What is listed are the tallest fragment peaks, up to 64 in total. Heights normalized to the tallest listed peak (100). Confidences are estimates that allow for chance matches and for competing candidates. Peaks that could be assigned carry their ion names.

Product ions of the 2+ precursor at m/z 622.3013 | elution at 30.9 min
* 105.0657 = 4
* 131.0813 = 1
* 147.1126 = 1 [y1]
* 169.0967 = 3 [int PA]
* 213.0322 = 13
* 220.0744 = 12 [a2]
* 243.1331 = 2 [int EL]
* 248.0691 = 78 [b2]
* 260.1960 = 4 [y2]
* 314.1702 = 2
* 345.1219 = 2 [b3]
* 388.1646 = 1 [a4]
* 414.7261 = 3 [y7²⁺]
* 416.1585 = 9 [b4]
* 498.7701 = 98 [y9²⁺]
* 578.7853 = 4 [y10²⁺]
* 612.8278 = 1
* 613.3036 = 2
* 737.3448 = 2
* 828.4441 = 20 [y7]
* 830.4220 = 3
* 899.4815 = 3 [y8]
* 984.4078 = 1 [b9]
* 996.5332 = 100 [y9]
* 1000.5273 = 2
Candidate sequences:
- SC[Carbamidomethyl]PAPNELDIK, 99%
Elemental formula: C52H86N14O19S
Calculated mass: 1242.5914 Da
Precursor mass error: -2.7 ppm
Share of listed intensity explained: 92%
Bond coverage: 6 of 10
Neutral mass: 1242.588 Da

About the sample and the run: Experimental condition: run type: standard. Fragmentation used: HCD. No biological sample was used; the peptides were synthesised.